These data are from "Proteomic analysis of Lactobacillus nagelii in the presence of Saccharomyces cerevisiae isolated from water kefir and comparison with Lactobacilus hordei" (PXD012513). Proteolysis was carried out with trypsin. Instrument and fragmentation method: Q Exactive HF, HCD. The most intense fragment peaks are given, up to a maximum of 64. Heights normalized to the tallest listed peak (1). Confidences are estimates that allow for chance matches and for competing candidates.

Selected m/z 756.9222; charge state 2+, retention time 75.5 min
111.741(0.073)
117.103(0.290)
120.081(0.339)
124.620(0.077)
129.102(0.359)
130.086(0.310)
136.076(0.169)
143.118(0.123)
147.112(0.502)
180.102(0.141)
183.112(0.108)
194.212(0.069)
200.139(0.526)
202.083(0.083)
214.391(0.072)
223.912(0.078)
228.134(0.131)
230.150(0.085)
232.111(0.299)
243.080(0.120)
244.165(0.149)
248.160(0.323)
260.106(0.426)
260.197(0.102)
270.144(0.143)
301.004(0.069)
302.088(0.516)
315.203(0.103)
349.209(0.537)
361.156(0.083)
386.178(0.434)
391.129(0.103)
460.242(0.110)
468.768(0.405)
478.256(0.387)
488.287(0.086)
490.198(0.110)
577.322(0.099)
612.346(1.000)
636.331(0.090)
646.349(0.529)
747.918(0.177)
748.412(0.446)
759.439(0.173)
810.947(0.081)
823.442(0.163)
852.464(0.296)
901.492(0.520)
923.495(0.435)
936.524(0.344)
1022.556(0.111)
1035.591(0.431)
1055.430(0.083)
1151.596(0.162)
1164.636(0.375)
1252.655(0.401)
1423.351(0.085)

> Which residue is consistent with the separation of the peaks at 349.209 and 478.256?
Between the peaks lies a gap of 129.047, matching glutamate (E), for which the residue mass is 129.043.

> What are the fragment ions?
mz,ion
147.11,y1 +K
248.16,y2 +T
349.21,y3 +T
478.26,y4 +E
577.32,y5 +V
901.49,y8 +PNL
386.18,b3 +RND
612.35,b5 +LI
823.44,b7 +PN
936.52,b8 +L
468.77,b8 2+
1035.59,b9 +V
1164.64,b10 +E
129.10,y1-H2O
130.09,y1-NH3
230.15,y2-H2O
460.24,y4-H2O
747.92,p-H2O 2+
748.41,p-NH3 2+
200.14,internal NL-CO
228.13,internal NL

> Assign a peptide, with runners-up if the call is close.
RNDLIPNLVETTK
Match confidence: firm
Runners-up: none

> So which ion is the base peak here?
The peak at m/z 612.346 belongs to b5, i.e. the first 5 residues (RNDLI), charge 1+.

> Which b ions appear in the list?
b3, b5, b7, b8, b9 and b10.

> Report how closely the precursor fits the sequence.
The m/z should be 756.9227 in theory, so the error is -0.6 ppm.

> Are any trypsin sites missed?
Missed after R1; count 1.